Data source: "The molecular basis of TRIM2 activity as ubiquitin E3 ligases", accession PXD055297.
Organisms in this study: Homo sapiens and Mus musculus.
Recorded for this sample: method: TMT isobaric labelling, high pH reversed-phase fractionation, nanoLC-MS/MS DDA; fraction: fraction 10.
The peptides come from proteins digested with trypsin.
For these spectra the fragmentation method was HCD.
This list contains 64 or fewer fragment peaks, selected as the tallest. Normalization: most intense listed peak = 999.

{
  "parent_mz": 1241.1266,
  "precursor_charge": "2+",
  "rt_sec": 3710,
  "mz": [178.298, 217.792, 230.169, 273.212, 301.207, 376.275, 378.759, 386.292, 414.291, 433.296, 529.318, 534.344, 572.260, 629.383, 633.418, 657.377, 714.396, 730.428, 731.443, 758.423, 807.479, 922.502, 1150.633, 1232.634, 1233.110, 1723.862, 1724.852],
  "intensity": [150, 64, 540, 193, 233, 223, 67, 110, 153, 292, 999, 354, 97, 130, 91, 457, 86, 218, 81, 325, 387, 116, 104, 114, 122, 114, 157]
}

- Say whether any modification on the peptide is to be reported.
  Reportable modification: yes; a TMT 6/10/11-plex tag on the N-terminus and a TMT 6/10/11-plex tag on K20.

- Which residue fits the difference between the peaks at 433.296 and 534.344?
  Gap of 101.048 observed, consistent with residue mass 101.048 for threonine (T).

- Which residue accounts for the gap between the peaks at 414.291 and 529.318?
  Difference 115.027, in line with aspartate (D) (residue mass 115.027).

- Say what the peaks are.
  230.169 = tag ion, 273.212 = a1, 301.207 = b1, 376.275 = y1, 386.292 = a2, 414.291 = b2, 433.296 = y2, 529.318 = b3, 534.344 = y3, 629.383 = a4, 633.418 = y4, 657.377 = b4, 730.428 = a5, 758.423 = b5, 807.479 = y6, 922.502 = y7

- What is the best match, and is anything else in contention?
  [+229.1629]-ALDQTPGSSMDNLDSSVTGK[+229.1629] (99%)

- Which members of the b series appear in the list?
  b1, b2, b3, b4 and b5.